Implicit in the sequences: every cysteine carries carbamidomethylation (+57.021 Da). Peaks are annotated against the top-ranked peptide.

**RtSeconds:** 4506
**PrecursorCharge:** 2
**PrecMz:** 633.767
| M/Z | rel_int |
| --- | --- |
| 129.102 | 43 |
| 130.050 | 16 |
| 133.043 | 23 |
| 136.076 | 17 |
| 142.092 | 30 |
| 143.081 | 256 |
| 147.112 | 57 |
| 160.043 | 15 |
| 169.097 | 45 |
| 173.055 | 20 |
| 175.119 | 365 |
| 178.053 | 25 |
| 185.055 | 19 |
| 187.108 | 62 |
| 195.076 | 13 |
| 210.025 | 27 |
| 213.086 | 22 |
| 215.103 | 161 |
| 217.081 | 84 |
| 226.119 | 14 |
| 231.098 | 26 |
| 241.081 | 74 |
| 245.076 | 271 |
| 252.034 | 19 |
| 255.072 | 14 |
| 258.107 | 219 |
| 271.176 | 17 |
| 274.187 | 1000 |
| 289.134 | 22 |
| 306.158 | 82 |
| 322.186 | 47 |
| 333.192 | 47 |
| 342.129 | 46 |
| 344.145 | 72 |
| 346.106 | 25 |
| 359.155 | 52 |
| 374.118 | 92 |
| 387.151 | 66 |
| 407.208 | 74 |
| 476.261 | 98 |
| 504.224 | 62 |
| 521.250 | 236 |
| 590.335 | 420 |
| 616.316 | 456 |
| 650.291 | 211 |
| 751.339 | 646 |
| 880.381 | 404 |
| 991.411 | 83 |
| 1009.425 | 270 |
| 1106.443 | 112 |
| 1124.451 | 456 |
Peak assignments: 175.12 y1, 306.16 y2, 407.21 y3, 521.25 y4, 650.29 y5, 751.34 y6, 880.38 y7, 1009.43 y8, 1124.45 y9, 143.08 b1, 258.11 b2, 387.15 b3, 289.13 y2-NH3, 504.22 y4-NH3, 991.41 y8-H2O, 1106.44 y9-H2O, 359.16 a3, 213.09 int. ET-H2O, 217.08 int. DE-CO, 231.10 int. ET, 245.08 int. DE, 374.12 int. DEE
Likeliest peptide: [Carbamyl]-VDEETENTMR 75%
Measured neutral mass: 1265.519 Da

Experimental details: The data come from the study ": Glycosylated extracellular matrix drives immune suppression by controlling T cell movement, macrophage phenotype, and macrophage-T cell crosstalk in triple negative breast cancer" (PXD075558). Species: Homo sapiens. The digest was prepared with trypsin. Mass spectrometer: Q Exactive.